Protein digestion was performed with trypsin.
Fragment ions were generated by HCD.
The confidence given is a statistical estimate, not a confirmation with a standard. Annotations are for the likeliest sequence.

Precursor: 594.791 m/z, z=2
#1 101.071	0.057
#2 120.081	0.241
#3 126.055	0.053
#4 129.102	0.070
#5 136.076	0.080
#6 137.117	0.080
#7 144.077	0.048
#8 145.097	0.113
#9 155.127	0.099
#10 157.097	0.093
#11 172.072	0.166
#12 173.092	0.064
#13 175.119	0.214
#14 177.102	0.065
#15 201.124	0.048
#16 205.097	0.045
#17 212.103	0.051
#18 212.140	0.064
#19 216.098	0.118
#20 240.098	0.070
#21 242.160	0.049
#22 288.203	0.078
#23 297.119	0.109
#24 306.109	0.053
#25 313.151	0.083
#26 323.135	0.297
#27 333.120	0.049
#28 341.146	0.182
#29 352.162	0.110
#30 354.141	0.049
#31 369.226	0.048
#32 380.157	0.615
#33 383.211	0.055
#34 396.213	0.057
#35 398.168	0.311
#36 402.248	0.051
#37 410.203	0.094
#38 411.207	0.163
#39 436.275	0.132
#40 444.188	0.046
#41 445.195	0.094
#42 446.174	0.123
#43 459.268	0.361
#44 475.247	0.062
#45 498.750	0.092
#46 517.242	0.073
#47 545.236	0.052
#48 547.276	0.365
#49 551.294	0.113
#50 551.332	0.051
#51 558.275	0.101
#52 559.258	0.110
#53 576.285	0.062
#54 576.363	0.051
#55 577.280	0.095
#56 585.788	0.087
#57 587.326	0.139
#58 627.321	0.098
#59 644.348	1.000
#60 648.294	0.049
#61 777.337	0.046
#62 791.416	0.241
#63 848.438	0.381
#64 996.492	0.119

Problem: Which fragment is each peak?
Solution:
y1 +R 175.119
y2 +I 288.203
y3 +N 402.248
y4 +G 459.268
y5 +Q 587.326
y6 +G 644.348
y7 +F 791.416
y7 2+ 396.213
y8 +G 848.438
y9 2+ +T 475.247
b3 +[Gln->pyro-Glu]-QGA 240.098
b4 +T 341.146
b5 +G 398.168
b6 +F 545.236
y6-NH3 627.321
b4-H2O 323.135
b5-H2O 380.157
a3 212.103
a4 313.151
a6 517.242
precursor-H2O 2+ 585.788
internal-GN-CO 144.077
internal-AT-CO 145.097
internal-GN 172.072
internal-AT 173.092
internal-GF-CO 177.102
internal-GF 205.097
immonium Q 101.071
immonium F 120.081

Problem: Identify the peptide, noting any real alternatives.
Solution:
1) [Gln->pyro-Glu]-QGATGFGQGNIR, 99%

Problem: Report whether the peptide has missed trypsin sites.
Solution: None.

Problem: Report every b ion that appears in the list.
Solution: b3, b4, b5 and b6.